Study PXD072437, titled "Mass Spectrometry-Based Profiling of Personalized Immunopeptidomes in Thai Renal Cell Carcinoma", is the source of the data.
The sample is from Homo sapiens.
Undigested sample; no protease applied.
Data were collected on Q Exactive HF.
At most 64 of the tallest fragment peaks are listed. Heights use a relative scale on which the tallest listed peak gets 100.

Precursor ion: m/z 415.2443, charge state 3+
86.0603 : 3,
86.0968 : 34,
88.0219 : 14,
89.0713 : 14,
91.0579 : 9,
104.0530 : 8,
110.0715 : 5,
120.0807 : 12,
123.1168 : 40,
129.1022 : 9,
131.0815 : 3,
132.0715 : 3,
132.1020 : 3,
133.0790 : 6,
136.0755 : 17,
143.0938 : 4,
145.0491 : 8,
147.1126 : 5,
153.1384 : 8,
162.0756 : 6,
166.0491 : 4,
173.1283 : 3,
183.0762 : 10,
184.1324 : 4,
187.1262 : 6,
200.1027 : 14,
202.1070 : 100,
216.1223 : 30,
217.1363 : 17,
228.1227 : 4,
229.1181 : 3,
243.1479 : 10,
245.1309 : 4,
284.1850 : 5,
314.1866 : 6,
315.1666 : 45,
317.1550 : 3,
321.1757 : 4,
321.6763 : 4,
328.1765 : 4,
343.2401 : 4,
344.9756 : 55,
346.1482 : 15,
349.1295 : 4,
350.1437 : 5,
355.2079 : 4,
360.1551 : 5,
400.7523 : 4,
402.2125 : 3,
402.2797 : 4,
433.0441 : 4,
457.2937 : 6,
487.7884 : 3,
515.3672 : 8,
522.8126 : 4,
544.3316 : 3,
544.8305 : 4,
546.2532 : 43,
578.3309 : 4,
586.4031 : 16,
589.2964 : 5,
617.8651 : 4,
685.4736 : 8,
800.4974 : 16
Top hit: AQMLDVAIRVK
Posterior probability: 99%
Other candidates: none in contention
Modifications: none | Chemical formula: C54H98N16O15S | Calculated mass: 1242.7118 Da | Precursor error: -0.6 ppm | Cleavages seen: 8 of 10 | From protein: AP-3 complex subunit delta-1 (AP3D1, O14617) | Position in protein: 439-449 | Precursor neutral mass: 1242.711 Da
Interpreted peaks:
86.0603 : 3 [?],
86.0968 : 34 [imm L/I],
88.0219 : 14 [?],
89.0713 : 14 [?],
91.0579 : 9 [?],
104.0530 : 8 [imm M],
110.0715 : 5 [?],
120.0807 : 12 [?],
123.1168 : 40 [?],
129.1022 : 9 [y1-H2O],
131.0815 : 3 [?],
132.0715 : 3 [?],
132.1020 : 3 [?],
133.0790 : 6 [?],
136.0755 : 17 [?],
143.0938 : 4 [?],
145.0491 : 8 [?],
147.1126 : 5 [y1],
153.1384 : 8 [?],
162.0756 : 6 [?],
166.0491 : 4 [?],
173.1283 : 3 [?],
183.0762 : 10 [b2-NH3],
184.1324 : 4 [?],
187.1262 : 6 [?],
200.1027 : 14 [b2],
202.1070 : 100 [?],
216.1223 : 30 [?],
217.1363 : 17 [?],
228.1227 : 4 [?],
229.1181 : 3 [?],
243.1479 : 10 [?],
245.1309 : 4 [?],
284.1850 : 5 [?],
314.1866 : 6 [?],
315.1666 : 45 [?],
317.1550 : 3 [?],
321.1757 : 4 [?],
321.6763 : 4 [?],
328.1765 : 4 [?],
343.2401 : 4 [y6²⁺],
344.9756 : 55 [?],
346.1482 : 15 [?],
349.1295 : 4 [?],
350.1437 : 5 [?],
355.2079 : 4 [?],
360.1551 : 5 [?],
400.7523 : 4 [y7²⁺],
402.2125 : 3 [?],
402.2797 : 4 [y3],
433.0441 : 4 [?],
457.2937 : 6 [y8²⁺],
487.7884 : 3 [?],
515.3672 : 8 [y4],
522.8126 : 4 [y9²⁺],
544.3316 : 3 [?],
544.8305 : 4 [?],
546.2532 : 43 [?],
578.3309 : 4 [y10-NH3²⁺],
586.4031 : 16 [y5],
589.2964 : 5 [?],
617.8651 : 4 [?],
685.4736 : 8 [y6],
800.4974 : 16 [y7]